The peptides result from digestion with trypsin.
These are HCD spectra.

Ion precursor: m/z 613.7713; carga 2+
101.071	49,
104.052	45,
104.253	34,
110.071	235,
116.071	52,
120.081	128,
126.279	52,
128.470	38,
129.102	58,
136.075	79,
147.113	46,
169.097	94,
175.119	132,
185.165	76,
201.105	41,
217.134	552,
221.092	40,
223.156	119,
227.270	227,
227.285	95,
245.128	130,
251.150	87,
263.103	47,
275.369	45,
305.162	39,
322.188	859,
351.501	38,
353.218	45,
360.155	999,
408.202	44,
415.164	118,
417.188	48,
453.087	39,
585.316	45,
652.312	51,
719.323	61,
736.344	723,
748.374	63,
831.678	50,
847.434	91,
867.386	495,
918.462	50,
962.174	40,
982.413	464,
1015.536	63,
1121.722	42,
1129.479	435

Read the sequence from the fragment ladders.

Converting the precursor at m/z 613.7713 (2+) to neutral mass gives 1225.528 Da.

y series, C-terminal residue first, counted from water plus a proton (19.018):
y1 175.119: +156.101 = R
y2 322.188: +147.069 = F
y? 736.344: +414.156 = a gap, left open
y? 867.386: +131.042 = M
y? 982.413: +115.027 = D
y? 1129.479: +147.066 = F
Interval from the last y ion to the full peptide (MH+): 97.06 = P

With a proton (1.007) as the starting point, the b ladder from the N-terminus reads:
b2 245.128: +244.121 = maybe F + P, or L/I + M; order not shown
b3 360.155: +115.027 = D

From these steps alone: PFDM[414.156]FR.

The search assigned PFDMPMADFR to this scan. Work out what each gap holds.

414.156: PMAD, 414.157 by calculation
The peptide's calculated mass is 1225.526 Da.

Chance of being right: 0.99
Fragment assignments:
360.155,b3
322.188,y2
736.344,y6
217.134,a2
867.386,y7
982.413,y8
1129.479,y9
175.119,y1
245.128,b2
120.081,immonium F
415.164,int(PMAD)
719.323,y6-NH3
263.103,int(FD)
104.052,immonium M
305.162,y2-NH3